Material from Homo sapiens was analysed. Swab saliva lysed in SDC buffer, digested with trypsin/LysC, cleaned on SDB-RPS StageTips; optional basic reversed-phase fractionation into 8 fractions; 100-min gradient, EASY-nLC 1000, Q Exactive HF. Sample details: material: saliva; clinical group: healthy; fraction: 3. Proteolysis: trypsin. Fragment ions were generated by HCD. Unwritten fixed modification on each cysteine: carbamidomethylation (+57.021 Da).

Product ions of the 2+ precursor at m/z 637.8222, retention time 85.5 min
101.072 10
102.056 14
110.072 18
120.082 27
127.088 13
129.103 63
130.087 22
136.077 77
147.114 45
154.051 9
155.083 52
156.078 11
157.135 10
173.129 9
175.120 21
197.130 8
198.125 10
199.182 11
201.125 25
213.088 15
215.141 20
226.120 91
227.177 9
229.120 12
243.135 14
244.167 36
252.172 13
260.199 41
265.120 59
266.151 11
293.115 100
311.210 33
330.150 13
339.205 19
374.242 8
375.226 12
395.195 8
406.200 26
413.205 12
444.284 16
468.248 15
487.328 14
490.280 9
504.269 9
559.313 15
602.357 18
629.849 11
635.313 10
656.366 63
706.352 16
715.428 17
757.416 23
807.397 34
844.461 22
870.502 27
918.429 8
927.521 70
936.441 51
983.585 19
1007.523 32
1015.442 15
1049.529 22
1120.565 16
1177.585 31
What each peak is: 147.114 y1 +K | 260.199 y2 +L | 375.226 y3 +D | 504.269 y4 +E | 635.313 y5 +M | 706.352 y6 +A | 807.397 y7 +T | 936.441 y8 +E | 1049.529 y9 +I | 1120.565 y10 +A | 1177.585 y11 +G | 155.083 b2 +PG | 226.120 b3 +A | 339.205 b4 +I | 468.248 b5 +E | 1015.442 b10 | 129.103 y1-H2O | 130.087 y1-NH3 | 395.195 y7-H2O^2 | 918.429 y8-H2O | 127.088 a2 | 198.125 a3 | 311.210 a4 | 102.056 Imm-E
Ranking:
- PGAIETAMEDLK (0.99)
Modified residues: none
Chemical formula: C54H91N13O20S
Matched intensity: 41%
Bonds covered: 11 of 11
Source protein: Tumor protein p63-regulated gene 1 protein (TPRG1, Q6ZUI0)
Precursor neutral mass: 1273.630 Da